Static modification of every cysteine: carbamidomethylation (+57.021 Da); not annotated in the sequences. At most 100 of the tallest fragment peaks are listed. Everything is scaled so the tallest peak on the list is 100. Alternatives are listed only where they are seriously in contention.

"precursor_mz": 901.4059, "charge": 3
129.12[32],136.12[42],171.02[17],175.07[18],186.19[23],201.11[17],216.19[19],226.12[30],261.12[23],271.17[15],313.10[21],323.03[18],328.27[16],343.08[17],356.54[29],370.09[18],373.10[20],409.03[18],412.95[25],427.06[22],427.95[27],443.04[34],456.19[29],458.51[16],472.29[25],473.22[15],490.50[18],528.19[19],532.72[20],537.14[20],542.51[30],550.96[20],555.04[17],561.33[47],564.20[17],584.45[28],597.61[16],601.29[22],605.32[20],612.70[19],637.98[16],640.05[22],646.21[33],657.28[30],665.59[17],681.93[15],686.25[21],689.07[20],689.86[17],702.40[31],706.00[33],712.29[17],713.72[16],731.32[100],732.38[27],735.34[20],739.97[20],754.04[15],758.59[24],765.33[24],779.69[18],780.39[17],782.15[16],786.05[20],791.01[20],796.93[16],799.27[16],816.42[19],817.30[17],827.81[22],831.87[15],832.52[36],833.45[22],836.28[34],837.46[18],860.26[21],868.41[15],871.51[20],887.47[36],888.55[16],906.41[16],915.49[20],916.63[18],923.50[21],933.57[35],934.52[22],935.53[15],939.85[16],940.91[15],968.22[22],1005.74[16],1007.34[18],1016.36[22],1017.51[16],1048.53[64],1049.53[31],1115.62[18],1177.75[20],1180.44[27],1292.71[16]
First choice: KKNESNDAEVS(ph)ENEDTTGLTSPTR
Chance of being right: 99%
Modified residues: phosphorylation on S11
Elemental formula: C104H173N32O50P
Calculated monoisotopic mass: 2701.1716 Da
Precursor error: +9.0 ppm
Cleavages seen: 12 of 23
Protein: Ubiquitin carboxyl-terminal hydrolase 2 (UBP2, Q01476)
Order not shown by the fragments: E4-D7, E9-V10, S11-E12, N13-E14, G18-L19, T20-T23
Fragment matches: b2^2 at 129.12, y1 at 175.07, b3^2 at 186.19, a4 at 472.29, y5 at 561.33, y12^2 at 646.21, y7 at 731.32, y7 M+1 at 732.38, b7 at 816.42, b14^2 at 827.81, y8 at 832.52, y8 M+1 at 833.45, b15-H3PO4^2 at 836.28, b8 at 887.47, b8 M+1 at 888.55, y9-H2O at 915.49, y9 at 933.57, y9 M+1 at 934.52, y10 at 1048.53, y10 M+1 at 1049.53, b10 at 1115.62

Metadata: The sample under study is from Saccharomyces cerevisiae. Proteolytic enzyme: trypsin. The spectra were recorded on Orbitrap Fusion Lumos. The fragment scans are low resolution (about ±0.5 m/z).